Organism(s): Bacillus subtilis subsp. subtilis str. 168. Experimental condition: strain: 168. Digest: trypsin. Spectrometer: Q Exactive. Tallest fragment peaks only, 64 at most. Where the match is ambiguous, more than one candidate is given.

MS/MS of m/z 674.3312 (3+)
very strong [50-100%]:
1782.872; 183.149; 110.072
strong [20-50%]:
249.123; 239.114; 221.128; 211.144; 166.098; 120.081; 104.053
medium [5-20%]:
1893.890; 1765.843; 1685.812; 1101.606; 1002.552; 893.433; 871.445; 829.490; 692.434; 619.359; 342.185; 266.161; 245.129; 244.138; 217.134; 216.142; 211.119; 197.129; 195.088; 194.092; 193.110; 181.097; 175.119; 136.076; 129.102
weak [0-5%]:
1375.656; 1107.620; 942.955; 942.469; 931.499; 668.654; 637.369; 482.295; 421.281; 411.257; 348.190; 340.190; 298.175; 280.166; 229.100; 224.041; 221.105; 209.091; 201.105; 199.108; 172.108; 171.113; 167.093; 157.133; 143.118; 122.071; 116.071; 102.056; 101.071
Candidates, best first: {"HTPFFSNYRPQFYFR(me)": "25%"}
Fragment annotation:
871.45: y6
1782.87: y13
942.47: y14^2
239.11: b2
1375.66: b11
172.11: y1-17
1765.84: y13-17
221.11: b2-18
211.12: a2
668.65: precursor-17^3
101.07: Q immonium
110.07: H immonium
120.08: F immonium
136.08: Y immonium